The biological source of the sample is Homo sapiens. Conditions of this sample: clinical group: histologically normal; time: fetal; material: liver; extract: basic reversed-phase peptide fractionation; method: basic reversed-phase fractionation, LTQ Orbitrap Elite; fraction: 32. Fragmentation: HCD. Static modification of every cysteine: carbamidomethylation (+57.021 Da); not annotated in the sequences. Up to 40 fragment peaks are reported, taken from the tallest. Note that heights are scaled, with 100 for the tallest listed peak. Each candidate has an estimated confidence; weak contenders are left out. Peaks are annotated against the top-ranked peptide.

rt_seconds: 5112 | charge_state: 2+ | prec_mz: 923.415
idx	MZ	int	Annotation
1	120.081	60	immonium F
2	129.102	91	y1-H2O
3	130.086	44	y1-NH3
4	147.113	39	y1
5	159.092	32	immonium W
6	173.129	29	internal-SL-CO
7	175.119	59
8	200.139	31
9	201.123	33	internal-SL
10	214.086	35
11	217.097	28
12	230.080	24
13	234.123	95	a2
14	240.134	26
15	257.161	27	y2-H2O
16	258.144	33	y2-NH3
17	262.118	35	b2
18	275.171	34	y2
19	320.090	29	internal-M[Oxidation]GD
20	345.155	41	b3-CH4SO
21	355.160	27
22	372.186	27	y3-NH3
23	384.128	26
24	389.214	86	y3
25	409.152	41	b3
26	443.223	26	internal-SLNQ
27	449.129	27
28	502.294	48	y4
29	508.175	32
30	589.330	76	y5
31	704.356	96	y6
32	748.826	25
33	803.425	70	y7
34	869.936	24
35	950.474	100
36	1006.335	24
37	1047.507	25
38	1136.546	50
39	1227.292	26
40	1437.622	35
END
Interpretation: NFM[Oxidation]GDEWFVDSLNQK
Certainty: secure
Competing matches: none
Molecular formula: C82H116N20O27S; Theoretical neutral mass: 1844.8039 Da; From protein: Lysosomal protective protein (CTSA, P10619); Residues: 404-418; Taxon: Homo sapiens